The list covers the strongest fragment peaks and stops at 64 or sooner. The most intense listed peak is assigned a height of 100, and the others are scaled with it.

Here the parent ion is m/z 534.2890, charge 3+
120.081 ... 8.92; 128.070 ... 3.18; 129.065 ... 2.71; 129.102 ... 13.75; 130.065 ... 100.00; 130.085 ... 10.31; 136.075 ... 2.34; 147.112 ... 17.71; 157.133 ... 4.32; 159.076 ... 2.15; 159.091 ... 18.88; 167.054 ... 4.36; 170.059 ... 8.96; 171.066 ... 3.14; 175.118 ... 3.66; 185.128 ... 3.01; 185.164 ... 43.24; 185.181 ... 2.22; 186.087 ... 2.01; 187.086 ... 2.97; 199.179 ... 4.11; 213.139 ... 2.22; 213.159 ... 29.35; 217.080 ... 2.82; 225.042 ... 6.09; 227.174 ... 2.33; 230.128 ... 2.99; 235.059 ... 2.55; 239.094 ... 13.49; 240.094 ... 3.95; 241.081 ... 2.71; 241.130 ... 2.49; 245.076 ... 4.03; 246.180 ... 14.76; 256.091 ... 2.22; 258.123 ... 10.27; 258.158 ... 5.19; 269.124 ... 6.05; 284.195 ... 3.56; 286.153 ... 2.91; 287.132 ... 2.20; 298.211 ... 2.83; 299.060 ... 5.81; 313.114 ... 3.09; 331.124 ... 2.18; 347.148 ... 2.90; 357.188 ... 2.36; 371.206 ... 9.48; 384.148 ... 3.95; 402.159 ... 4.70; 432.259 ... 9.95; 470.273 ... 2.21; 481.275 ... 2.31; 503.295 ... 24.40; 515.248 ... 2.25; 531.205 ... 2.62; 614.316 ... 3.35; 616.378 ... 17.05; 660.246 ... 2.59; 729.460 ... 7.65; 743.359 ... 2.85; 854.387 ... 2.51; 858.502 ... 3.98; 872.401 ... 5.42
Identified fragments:
m/z 185.164: a2
m/z 213.159: b2
m/z 503.295: y4
m/z 159.091: immonium W
m/z 147.112: y1
m/z 616.378: y5
m/z 246.180: y2
m/z 129.102: y1-H2O
m/z 130.085: y1-NH3
m/z 258.123: internal-AW
m/z 432.259: y3
m/z 371.206: internal-LAW
m/z 729.460: y6
m/z 872.401: b9
m/z 258.158: internal-WV-CO
m/z 157.133: internal-LA-CO
m/z 199.179: internal-LL-CO
m/z 245.076: internal-DE
m/z 858.502: y7
m/z 284.195: b3
m/z 614.316: b7
m/z 185.128: internal-LA
m/z 230.128: internal-AW-CO
m/z 286.153: internal-WV
m/z 743.359: b8
m/z 298.211: internal-LLA
m/z 217.080: internal-TD
m/z 129.065: internal-AG
m/z 854.387: b9-H2O
m/z 357.188: internal-AWV
m/z 227.174: internal-LL
m/z 481.275: b6-H2O
m/z 470.273: internal-LAWV
m/z 287.132: internal-AGGT
m/z 331.124: internal-GGTD
m/z 159.076: internal-GT
m/z 186.087: internal-AGG
Peptide matches:
1) VLAGGTDEELLAWVK | 99%
Elemental formula: C73H117N17O23
Calculated monoisotopic mass: 1599.8508 Da
Matched intensity: 59%
Backbone bonds with an ion: 10 of 14
Protein: DUF5069 domain-containing protein (NITMOv2_3723, A0A0K2GGM7)
Order not fixed by the main ion series: V1-L2, G4-D7

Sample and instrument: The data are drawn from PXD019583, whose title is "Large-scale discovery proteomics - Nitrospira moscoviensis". Sample source (organism): Nitrospira moscoviensis. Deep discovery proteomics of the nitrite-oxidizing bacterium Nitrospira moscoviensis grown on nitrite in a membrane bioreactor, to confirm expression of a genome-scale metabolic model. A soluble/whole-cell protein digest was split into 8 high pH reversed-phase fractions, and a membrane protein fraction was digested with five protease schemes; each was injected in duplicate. Experimental condition: run type: fraction series; strain: M-1; genome: NZ_CP011801.1; material: cells; medium: NOB mineral salts medium with nitrite; setting: membrane bioreactor, steady state; extract: soluble protein fraction, high pH reversed-phase fractionated; fraction: high pH fraction 6. Proteins were cut into peptides with trypsin. Instrument = Q Exactive.